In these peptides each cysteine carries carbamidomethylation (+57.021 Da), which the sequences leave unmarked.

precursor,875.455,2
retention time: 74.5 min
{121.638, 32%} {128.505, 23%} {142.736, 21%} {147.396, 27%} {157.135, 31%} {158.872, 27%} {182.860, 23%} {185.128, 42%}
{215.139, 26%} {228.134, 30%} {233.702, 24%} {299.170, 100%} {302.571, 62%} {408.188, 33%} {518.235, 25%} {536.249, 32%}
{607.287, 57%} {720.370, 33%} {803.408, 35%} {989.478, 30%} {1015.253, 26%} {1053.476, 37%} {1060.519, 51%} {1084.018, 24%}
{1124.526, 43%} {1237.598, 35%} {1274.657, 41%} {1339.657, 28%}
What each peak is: b(3) at 299.17 | y(5) at 607.29 | y(9)-64 at 1060.52 | y(9) at 1124.53 | b(2) at 185.13 | y(11)-64 at 1274.66 | y(8) at 1053.48 | y(10) at 1237.60 | y(7)-64 at 803.41 | y(6) at 720.37 | y(3) at 408.19 | y(4) at 536.25 | a(2) at 157.14 | internal NI at 228.13 | internal IT at 215.14 | y(4)-18 at 518.24
Likeliest peptide: LANITLAWM(ox)IAQCTK - 99%
PTMs: oxidation on M9
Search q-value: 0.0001
Protein: T6SS Phospholipase effector Tle1-like catalytic domain-containing protein (ASPBRDRAFT_167625, A0A1L9V2E8)
Protein positions: 257-271
Order taken from the database: L1-A2, I4-T5, W8-M9, C13-K15

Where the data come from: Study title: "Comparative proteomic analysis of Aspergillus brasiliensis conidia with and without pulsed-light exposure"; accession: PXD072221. Sample from Aspergillus brasiliensis CBS 101740. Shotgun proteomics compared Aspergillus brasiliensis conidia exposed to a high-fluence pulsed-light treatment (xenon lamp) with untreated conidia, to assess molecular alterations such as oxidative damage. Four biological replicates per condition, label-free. Sample conditions: strain: CBS 101740; material: conidia; treatment: untreated control; dose: 0 J/cm2. The peptides come from proteins digested with trypsin. Spectra from Q Exactive HF.